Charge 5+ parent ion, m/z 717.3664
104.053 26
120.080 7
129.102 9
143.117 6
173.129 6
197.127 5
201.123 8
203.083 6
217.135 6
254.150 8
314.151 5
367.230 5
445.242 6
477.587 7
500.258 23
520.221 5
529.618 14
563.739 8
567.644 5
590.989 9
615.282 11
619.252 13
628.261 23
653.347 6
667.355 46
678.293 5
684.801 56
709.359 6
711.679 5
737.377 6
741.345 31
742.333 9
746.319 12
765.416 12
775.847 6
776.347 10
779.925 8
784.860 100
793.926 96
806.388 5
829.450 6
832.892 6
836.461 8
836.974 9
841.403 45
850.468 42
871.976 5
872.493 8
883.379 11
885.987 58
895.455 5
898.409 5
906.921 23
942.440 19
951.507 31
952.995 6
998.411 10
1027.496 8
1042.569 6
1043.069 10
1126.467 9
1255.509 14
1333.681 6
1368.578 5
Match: (-17.03)-QRHDASKPLFGLPVGIAMLSLIEQDHMDGGPNR (confidence 99%)
Chemical formula: C156H248N46O47S2 | Calculated mass: 3581.7871 Da | Precursor error: +2.4 ppm | Explained intensity: 87% | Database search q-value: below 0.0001 | Protein: GreA/GreB family elongation factor (Amuc_0531, B2UNZ9) | Residues: 350-382 | Taxon: Akkermansia muciniphila | Observed mass: 3581.796 Da | Order taken from the database: Q1-D4, A5-S6, P8-L12, G29-R33
Fragment annotation:
ion	m/z
y14^2	784.860
b15^2	793.926
b17^2	885.987
y12^2	684.801
b12^2	667.355
y15^2	841.403
b16^2	850.468
b18^2	951.507
y13^2	741.345
immonium M	104.053
y5	500.258
y16^2	906.921
y11^2	628.261
y17^2	942.440
y11	1255.509
b15^3	529.618
y11-18^2	619.252
b14^2	765.416
y7	746.319
y6	615.282
y8	883.379
y9	998.411
b20-18^2 M+1	1043.069
y14-17^2	776.347
b17^3	590.989
y10	1126.467
y10^2	563.739
internal-PVG	254.150
internal-LS	201.123
y19^2	1027.496
immonium F	120.080
b13^3	477.587
b12^3	445.242
internal-LS-28	173.129
internal-AM	203.083
b20-18^2	1042.569
y14-18^2	775.847
y15-17^2	832.892
y16-17^2	898.409
b6	678.293
b7	806.388
b4	520.221
internal-PV	197.127

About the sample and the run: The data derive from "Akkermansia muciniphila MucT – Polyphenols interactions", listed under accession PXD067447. The sample was prepared from Akkermansia muciniphila ATCC BAA-835. Sample conditions: strain: MucT (ATCC BAA-835); material: cells; medium: basal medium; treatment: vehicle control; time: 21 h. The peptides result from digestion with trypsin. MS instrument: Orbitrap Exploris 480 | fragmentation: HCD.